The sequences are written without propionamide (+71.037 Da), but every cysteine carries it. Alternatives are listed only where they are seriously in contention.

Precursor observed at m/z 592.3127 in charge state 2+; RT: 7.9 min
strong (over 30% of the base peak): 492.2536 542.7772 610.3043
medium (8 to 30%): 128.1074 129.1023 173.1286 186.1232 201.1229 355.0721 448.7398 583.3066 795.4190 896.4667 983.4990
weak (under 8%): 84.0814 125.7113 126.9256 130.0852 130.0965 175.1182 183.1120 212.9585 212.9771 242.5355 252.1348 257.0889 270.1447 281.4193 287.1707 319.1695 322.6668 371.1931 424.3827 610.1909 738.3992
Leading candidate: VTSTGKPGHGSR, very high, 99%
Formula: C48H82N18O17; Calculated monoisotopic mass: 1182.6105 Da; Cleavages seen: 8 of 11; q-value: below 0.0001; From protein: N-acyl-aliphatic-L-amino acid amidohydrolase (ACY1, F1MR63); Location: 215-226; Organism: Bos taurus; Neutral mass: 1182.611 Da; Order taken from the database: P7-H9, G10-S11
Fragment assignments: 84.0814 imm. K-17, 173.1286 a2, 175.1182 y1, 183.1120 b2-18, 186.1232 int. GK, 201.1229 b2, 270.1447 b3-18, 287.1707 int. TGK, 319.1695 y3, 371.1931 b4-18, 448.7398 y9^2+, 492.2536 y10^2+, 542.7772 y11^2+, 583.3066 parent-18^2+, 610.3043 y6, 738.3992 y7, 795.4190 y8, 896.4667 y9, 983.4990 y10

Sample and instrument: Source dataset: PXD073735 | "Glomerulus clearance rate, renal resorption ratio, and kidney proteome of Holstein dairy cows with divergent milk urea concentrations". The sample analysed here came from Bos taurus. The sample: strain: German Holstein; material: kidney cortex and medulla; medium: total mixed ration, 15% crude protein. For digestion, trypsin was used. The experiment used Q Exactive HF as its mass spectrometer.